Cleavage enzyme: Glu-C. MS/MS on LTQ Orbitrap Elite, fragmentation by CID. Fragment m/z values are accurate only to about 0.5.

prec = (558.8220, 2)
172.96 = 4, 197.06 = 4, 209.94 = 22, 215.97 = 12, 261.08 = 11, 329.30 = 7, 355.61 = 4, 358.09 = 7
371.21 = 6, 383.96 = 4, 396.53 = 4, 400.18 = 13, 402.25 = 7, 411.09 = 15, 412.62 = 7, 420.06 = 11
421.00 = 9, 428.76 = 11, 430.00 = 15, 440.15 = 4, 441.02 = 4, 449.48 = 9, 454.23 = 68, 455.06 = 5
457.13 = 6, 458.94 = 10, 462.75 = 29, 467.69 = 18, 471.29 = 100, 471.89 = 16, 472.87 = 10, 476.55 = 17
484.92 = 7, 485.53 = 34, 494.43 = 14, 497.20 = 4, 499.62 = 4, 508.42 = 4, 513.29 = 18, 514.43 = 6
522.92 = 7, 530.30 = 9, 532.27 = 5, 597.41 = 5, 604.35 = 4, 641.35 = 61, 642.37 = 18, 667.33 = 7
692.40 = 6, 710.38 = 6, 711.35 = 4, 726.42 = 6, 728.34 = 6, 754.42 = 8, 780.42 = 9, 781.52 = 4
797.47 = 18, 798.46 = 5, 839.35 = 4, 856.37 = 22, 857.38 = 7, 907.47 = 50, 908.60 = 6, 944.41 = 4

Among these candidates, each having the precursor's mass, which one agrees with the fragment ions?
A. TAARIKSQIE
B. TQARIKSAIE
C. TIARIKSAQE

Candidate A. b and y ion matches: 14 for A, 6 for B and 3 for C.

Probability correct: 99%
Assignments: 172.96 = b2, 215.97 = a3, 261.08 = y2, 371.21 = y3-H2O, 400.18 = b4, 485.53 = b9(2+), 508.42 = y9(2+), 513.29 = b5, 514.43 = b5 13C, 604.35 = y5, 641.35 = b6, 642.37 = b6 13C, 710.38 = b7-H2O, 728.34 = b7, 839.35 = b8-NH3, 856.37 = b8, 857.38 = b8 13C, 944.41 = y8